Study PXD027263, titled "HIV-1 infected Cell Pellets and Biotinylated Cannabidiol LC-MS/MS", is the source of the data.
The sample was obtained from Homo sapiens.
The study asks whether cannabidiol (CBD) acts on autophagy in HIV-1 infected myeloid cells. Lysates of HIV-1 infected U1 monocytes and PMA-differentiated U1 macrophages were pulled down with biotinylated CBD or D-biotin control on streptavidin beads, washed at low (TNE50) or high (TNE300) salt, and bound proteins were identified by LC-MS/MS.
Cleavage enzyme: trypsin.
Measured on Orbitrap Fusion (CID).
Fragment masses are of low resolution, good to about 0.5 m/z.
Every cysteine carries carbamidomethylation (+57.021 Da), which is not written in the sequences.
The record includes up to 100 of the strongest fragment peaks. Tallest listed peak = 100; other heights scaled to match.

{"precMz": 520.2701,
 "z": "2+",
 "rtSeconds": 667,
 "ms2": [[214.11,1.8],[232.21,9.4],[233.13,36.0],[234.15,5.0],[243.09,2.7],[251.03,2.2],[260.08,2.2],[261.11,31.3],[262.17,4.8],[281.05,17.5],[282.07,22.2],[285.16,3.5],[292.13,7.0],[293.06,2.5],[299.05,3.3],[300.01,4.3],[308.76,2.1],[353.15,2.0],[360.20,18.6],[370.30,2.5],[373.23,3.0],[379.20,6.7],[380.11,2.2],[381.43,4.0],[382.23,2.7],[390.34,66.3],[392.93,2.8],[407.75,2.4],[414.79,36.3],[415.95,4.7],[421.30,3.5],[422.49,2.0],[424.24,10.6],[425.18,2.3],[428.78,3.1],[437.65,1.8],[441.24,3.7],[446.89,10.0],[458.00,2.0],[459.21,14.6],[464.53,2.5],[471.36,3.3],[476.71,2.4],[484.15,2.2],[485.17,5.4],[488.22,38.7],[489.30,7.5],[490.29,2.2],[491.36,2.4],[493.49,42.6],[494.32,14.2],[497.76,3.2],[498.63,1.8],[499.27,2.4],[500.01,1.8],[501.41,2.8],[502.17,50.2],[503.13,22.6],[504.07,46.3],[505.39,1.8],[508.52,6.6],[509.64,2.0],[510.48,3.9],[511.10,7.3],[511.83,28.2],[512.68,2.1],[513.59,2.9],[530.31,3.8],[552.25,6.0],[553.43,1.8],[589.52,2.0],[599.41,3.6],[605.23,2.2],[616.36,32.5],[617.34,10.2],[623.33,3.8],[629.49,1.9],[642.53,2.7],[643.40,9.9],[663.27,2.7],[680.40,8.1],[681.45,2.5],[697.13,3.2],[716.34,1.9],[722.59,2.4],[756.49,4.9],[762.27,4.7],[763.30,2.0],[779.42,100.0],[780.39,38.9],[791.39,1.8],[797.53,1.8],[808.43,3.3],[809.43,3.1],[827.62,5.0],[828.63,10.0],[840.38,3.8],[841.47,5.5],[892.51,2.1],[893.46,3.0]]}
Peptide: FLYQQQGR
Probability correct: 0.99
Modified residues: none; Chemical formula: C47H70N14O13; Calculated monoisotopic mass: 1038.5247 Da; Precursor mass error: +0.9 ppm; Intensity explained: 45%; Bonds covered: 6 of 7; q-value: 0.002; Specificity: one end was not made by the enzyme; Order taken from the database: G7-R8
Fragment annotation: 232.21 is y2, 233.13 is a2, 243.09 is b2-H2O, 261.11 is b2, 360.20 is y3, 390.34 is y6++, 424.24 is b3, 425.18 is b3 iso1, 446.89 is y7++, 488.22 is y4, 489.30 is y4 iso1, 552.25 is b4, 553.43 is b4 iso1, 616.36 is y5, 617.34 is y5 iso1, 680.40 is b5, 681.45 is b5 iso1, 779.42 is y6, 780.39 is y6 iso1, 808.43 is b6, 892.51 is y7